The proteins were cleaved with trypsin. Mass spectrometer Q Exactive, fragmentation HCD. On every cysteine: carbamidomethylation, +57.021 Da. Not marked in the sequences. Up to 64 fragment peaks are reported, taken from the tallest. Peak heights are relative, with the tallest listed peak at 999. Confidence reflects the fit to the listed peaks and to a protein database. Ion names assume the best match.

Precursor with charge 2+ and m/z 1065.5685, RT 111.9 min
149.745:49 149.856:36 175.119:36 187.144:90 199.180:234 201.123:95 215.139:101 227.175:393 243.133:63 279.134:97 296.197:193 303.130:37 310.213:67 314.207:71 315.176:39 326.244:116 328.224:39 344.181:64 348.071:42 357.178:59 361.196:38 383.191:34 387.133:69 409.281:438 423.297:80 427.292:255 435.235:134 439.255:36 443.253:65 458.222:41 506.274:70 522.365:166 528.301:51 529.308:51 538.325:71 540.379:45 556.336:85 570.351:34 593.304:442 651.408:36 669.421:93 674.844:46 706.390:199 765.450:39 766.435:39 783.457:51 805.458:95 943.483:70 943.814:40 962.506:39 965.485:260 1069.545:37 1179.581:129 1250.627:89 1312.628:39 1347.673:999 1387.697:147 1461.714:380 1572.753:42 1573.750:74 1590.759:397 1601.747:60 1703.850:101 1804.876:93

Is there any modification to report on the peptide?
No reportable modification.

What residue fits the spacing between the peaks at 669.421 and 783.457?
For a gap of 114.036, the match is asparagine (N), with residue mass 114.043.

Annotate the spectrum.
187.144 [internal TI-CO], 199.180 [a2], 201.123 [internal VT], 215.139 [internal TI], 227.175 [b2], 243.133 [internal IE], 279.134 [y2], 296.197 [internal IVT-H2O], 314.207 [internal IVT], 315.176 [internal SAR], 326.244 [b3], 344.181 [internal TIE], 357.178 [internal IEN], 383.191 [internal PADV], 409.281 [b4-H2O], 427.292 [b4], 435.235 [y3], 443.253 [internal VTIE], 458.222 [internal TIEN], 506.274 [y4], 522.365 [b5-H2O], 540.379 [b5], 593.304 [y5], 651.408 [b6-H2O], 669.421 [b6], 706.390 [y6], 765.450 [b7-H2O], 766.435 [b7-NH3], 783.457 [b7], 805.458 [y7], 943.483 [y17-H2O++], 965.485 [y8], 1179.581 [y10], 1250.627 [y11], 1347.673 [y12], 1461.714 [y13], 1572.753 [y14-H2O], 1573.750 [y14-NH3], 1590.759 [y14], 1703.850 [y15], 1804.876 [y16]

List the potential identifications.
IIVTIENPADVCVISARPY
Confidence: confident

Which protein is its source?
Small ribosomal subunit protein uS2 (v1g198553, A7RKS5), residues 64 to 82.

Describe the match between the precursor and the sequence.
Error in ppm: +1.6 (calculated m/z 1065.5668).